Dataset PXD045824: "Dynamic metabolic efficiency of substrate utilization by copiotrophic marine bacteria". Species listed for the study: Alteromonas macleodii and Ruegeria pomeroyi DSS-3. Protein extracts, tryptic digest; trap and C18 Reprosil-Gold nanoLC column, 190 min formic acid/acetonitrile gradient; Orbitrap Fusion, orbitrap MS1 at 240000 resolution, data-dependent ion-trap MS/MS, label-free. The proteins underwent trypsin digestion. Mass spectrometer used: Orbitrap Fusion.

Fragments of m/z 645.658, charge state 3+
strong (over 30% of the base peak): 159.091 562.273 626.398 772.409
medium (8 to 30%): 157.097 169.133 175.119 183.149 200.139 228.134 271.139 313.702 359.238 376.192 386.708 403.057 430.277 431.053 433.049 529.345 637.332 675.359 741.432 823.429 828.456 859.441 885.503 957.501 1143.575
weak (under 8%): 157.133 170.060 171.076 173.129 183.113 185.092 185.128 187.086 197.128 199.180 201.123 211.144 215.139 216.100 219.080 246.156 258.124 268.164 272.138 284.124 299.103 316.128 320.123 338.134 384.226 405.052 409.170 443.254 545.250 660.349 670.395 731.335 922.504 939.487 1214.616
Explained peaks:
y1: 175.12
y2: 246.16
y3: 359.24
y4: 430.28
y5: 529.35
y6: 626.40
y6++: 313.70
y7: 741.43
y8: 828.46
y9: 957.50
y10: 1143.58
y11: 1214.62
b2: 157.10
b3: 271.14
b4: 384.23
int AL-CO: 157.13
int PV-CO: 169.13
int LS-CO: 173.13
int LS-H2O: 183.11
int AL: 185.13
int PV: 197.13
int NL-CO: 200.14
int LS: 201.12
int NL: 228.13
int AW: 258.12
int PVA: 268.16
int WE: 316.13
int SSY-H2O: 320.12
int SSY: 338.13
int SSYA: 409.17
immonium W: 159.09
Top hit: GVNLSSYAWESDPVALAR - confident
Modified residues: none | Calculated monoisotopic mass: 1933.9534 Da | Intensity explained: 56% | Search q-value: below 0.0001 | Protein match: Homoserine dehydrogenase (hom, Q5LSN3) | Location: 53-70 | Observed mass: 1933.952 Da